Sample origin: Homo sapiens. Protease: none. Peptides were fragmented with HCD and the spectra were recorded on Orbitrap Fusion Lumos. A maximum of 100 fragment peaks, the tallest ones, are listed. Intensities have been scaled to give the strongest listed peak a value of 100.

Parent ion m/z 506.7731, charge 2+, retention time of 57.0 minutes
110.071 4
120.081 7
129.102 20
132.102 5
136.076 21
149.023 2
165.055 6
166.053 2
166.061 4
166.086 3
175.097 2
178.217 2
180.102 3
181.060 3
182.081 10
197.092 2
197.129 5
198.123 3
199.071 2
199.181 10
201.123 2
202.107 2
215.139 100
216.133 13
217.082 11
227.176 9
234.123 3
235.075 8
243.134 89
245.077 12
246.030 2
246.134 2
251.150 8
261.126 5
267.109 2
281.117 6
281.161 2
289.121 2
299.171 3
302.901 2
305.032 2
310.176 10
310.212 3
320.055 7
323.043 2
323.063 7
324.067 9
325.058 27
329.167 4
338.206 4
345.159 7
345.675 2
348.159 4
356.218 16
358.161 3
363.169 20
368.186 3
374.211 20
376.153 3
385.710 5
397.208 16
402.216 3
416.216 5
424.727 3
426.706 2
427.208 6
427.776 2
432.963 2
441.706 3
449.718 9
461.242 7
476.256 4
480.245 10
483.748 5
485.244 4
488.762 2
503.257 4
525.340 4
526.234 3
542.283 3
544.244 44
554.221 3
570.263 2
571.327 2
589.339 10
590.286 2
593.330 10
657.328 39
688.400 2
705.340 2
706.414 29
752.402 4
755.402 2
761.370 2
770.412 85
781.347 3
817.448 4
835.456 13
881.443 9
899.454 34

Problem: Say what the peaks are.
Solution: imm(Y) (136.08) | y1+ (182.08) | int(SK-H2O) (198.12) | int(LI-CO) (199.18) | a2+ (215.14) | int(SK) (216.13) | int(LI) (227.18) | int(M[Oxidation]S) (235.08) | b2+ (243.13) | int(IM[Oxidation]) (261.13) | y2+ (310.18) | y5++ (329.17) | b3-H2O+ (338.21) | int(M[Oxidation]SK-H2O) (345.16) | int(IM[Oxidation]S) (348.16) | b3+ (356.22) | int(M[Oxidation]SK) (363.17) | int(LIM[Oxidation]) (374.21) | y6++ (385.71) | y3+ (397.21) | int(LIM[Oxidation]S) (461.24) | int(IM[Oxidation]SK) (476.26) | y4-CH4SO+ (480.25) | int(ELIM[Oxidation]) (503.26) | y4-H2O+ (526.23) | y4+ (544.24) | y5-CH4SO+ (593.33) | y5+ (657.33) | y6-CH4SO+ (706.41) | y6-H2O+ (752.40) | y6+ (770.41) | y7-CH4SO+ (835.46) | y7-H2O+ (881.44) | y7+ (899.45)

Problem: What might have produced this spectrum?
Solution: LELIM[Oxidation]SKY - near certain

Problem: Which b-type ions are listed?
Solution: b2 and b3.